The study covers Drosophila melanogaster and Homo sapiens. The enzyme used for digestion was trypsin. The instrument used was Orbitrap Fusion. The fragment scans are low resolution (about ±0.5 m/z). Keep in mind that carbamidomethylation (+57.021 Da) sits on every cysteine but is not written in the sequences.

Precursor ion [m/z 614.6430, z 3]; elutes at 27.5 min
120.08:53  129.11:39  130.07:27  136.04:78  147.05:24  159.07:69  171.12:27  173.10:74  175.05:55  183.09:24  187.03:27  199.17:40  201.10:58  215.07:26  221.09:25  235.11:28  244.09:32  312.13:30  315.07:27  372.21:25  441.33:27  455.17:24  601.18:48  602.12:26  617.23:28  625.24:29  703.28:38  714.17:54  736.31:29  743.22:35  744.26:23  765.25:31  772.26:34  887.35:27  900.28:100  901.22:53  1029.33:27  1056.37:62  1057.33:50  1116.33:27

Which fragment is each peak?
| m/z | ion |
|---|---|
| 175.05 | y1 |
| 312.13 | y2 |
| 441.33 | y3 |
| 221.09 | y3(2+) |
| 601.18 | y4 |
| 714.17 | y5 |
| 900.28 | y6 |
| 1056.37 | y8 |
| 736.31 | y11(2+) |
| 765.25 | y12(2+) |
| 201.10 | b2 |
| 183.09 | b2-H2O |
| 455.17 | b5-NH3 |
| 173.10 | a2 |
| 159.07 | imm. W |
| 901.22 | y6 13C |
| 1057.33 | y8 13C |

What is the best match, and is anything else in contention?
LSLGTWQGVWLCEHR, 99%

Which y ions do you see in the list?
y1, y2, y3, y4, y5, y6, y8, y11 and y12.